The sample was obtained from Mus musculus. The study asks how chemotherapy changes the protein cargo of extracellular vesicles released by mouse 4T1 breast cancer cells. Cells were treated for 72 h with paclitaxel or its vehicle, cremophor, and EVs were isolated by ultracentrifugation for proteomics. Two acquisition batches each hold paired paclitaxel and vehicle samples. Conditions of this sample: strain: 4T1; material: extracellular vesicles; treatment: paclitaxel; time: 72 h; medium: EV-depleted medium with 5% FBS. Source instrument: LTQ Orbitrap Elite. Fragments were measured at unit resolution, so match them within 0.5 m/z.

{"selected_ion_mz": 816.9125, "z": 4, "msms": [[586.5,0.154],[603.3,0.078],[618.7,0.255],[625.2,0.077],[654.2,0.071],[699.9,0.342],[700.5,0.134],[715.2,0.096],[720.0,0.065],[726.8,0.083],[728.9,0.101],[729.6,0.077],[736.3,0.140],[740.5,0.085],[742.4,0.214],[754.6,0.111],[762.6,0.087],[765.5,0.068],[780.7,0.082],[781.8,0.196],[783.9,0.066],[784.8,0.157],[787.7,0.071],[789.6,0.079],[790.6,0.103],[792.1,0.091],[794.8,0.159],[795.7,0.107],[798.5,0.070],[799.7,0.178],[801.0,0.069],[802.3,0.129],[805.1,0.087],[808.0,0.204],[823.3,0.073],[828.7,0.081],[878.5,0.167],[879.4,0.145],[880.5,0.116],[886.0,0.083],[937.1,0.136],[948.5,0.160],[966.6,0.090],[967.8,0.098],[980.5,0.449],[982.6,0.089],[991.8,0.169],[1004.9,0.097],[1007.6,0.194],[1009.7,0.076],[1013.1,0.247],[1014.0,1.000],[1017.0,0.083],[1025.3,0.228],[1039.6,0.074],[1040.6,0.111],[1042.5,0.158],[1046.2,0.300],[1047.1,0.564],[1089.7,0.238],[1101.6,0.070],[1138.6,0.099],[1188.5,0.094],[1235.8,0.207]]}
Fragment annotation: {"715.2": "y5", "1042.5": "y8 +DVI", "886.0": "y15^2", "967.8": "y16^2 +Y", "1138.6": "y19^2 +VKD", "1188.5": "y20^2 +V", "980.5": "y25^3", "948.5": "b17^2", "603.3": "a6"}
Possible sequences:
1. KVVGC(+57.02)SC(+57.02)VVVKDYGKESQAKDVIEEYFK [0.99]
Mods: carbamidomethylation on C5 and carbamidomethylation on C7; Monoisotopic mass: 3263.6206 Da; Mass error: +0.1 ppm; Intensity explained: 13%; Bond coverage: 8 of 27; Protein's organism: Mus musculus; Precursor neutral mass: 3263.621 Da; Order not shown by the fragments: K1-V3, G4-V8, V10-D12, G14-S17, Q18-K20, D21-I23, E24-K28